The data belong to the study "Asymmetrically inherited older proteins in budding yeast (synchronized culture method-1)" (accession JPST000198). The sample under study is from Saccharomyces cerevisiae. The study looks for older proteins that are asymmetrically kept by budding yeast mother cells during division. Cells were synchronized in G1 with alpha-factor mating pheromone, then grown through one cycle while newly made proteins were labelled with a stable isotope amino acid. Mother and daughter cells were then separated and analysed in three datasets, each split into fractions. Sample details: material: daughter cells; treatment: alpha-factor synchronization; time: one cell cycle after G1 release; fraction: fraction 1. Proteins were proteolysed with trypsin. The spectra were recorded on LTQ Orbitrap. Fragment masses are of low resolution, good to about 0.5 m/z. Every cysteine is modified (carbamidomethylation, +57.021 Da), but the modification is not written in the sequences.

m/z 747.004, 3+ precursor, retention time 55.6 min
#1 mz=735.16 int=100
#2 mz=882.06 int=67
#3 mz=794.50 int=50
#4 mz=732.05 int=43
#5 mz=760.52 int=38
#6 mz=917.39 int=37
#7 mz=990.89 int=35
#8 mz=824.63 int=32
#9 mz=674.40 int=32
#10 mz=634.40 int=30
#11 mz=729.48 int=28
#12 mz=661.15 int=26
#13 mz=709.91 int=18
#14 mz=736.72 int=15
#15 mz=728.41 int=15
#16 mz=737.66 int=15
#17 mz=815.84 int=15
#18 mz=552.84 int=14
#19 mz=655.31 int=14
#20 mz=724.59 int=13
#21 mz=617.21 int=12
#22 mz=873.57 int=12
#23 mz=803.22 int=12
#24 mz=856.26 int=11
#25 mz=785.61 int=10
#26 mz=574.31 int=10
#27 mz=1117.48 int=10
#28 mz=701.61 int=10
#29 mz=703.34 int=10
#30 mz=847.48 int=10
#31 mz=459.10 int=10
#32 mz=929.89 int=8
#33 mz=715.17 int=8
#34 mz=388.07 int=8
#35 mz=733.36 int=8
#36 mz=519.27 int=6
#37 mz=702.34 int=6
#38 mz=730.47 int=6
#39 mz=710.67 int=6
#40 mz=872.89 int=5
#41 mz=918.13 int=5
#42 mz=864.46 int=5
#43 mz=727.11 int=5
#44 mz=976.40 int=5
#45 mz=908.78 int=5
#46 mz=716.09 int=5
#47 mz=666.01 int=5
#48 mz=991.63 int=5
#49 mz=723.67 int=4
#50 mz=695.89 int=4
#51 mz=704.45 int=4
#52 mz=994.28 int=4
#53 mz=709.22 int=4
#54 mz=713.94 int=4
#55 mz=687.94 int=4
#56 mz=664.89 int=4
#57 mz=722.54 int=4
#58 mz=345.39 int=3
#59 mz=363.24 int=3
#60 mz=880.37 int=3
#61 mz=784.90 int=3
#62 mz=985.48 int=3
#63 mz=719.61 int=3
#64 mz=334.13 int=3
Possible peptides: {"EEFADQTANEKENVDGVESK": 0.99}
Elemental formula: C92H143N25O40
Calculated monoisotopic mass: 2237.9924 Da
Share of listed intensity explained: 55%
Bond coverage: 14 of 19
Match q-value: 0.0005
Protein's organism: Saccharomyces cerevisiae
Residues the ladder does not order: N9-E10, G16-V17, E18-K20
Fragment assignments: 363.24 [y3], 388.07 [b3-H2O], 459.10 [b4-H2O], 519.27 [y5], 552.84 [y10++], 574.31 [b5-H2O], 617.21 [y11++ or y6-NH3], 634.40 [y6], 661.15 [y18+++], 674.40 [y12++], 702.34 [b6-H2O], 703.34 [b6-NH3], 704.45 [b6-NH3 13C], 709.91 [y13++], 733.36 [y7], 760.52 [y14++], 794.50 [b14-H2O++], 803.22 [b7-H2O or b14++], 824.63 [y15++], 847.48 [y8], 882.06 [y16++], 917.39 [y17++], 929.89 [b17-H2O++], 976.40 [y9], 990.89 [y18++], 1117.48 [b10-H2O]